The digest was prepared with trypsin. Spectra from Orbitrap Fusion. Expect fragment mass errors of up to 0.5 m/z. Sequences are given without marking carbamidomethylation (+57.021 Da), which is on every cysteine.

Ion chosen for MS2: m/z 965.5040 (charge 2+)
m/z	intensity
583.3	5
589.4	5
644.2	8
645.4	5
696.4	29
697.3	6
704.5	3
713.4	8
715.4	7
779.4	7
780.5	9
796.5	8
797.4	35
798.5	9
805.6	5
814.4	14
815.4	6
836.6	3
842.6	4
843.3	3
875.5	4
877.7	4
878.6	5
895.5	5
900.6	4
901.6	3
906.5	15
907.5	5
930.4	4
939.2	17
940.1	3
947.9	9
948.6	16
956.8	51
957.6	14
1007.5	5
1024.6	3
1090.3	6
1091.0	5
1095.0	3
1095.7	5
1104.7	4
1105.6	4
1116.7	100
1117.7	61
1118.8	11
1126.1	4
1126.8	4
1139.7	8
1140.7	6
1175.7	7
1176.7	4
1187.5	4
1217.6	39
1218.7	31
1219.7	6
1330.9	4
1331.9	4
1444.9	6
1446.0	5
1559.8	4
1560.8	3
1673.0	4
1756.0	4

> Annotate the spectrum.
{"1116.7": "y10", "1117.7": "y10 M+1", "956.8": "precursor-H2O++", "1217.6": "y11", "797.4": "b7-NH3", "1218.7": "y11 M+1", "696.4": "b6-NH3", "906.5": "y8", "814.4": "b7", "798.5": "b7-NH3 M+1", "780.5": "y14++", "713.4": "b6", "796.5": "b7-H2O", "815.4": "b7 M+1", "1444.9": "y13", "697.3": "b6-NH3 M+1", "1007.5": "b9-NH3", "583.3": "b5-NH3", "907.5": "y8 M+1", "1446.0": "y13 M+1", "589.4": "y5", "1756.0": "a16", "1673.0": "y15", "1330.9": "y12", "1559.8": "y14", "704.5": "y6", "1560.8": "y14 M+1", "1024.6": "b9"}

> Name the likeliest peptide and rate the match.
QELDNLTPITTDTDILK (0.99)